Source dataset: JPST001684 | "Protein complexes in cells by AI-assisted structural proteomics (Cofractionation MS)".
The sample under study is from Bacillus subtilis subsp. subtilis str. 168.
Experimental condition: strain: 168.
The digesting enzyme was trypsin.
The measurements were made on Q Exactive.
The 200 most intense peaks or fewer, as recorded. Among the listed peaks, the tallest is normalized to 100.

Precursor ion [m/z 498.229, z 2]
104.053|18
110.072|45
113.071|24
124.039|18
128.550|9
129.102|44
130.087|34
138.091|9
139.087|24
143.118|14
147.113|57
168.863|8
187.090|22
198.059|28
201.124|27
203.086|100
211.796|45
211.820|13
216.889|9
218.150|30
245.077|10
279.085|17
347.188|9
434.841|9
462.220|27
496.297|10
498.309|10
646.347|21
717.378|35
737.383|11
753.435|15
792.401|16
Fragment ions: [(147.113, "y1 +K"), (218.150, "y2 +A"), (462.220, "y4 +DE"), (646.347, "y6 +AI"), (717.378, "y7 +A"), (279.085, "b2 +M[Oxidation]M"), (129.102, "y1-H2O"), (130.087, "y1-NH3"), (201.124, "y2-NH3"), (104.053, "immonium M")]
Putative IDs:
  M[Oxidation]MAAIDEAK	toss-up
  MM[Oxidation]AAIDEAK	toss-up
Same sequence; the site is what is uncertain.
Source protein: Chorismate synthase (aroC, P31104); Residues: 202-210; Organism: Bacillus subtilis; Measured neutral mass: 994.443 Da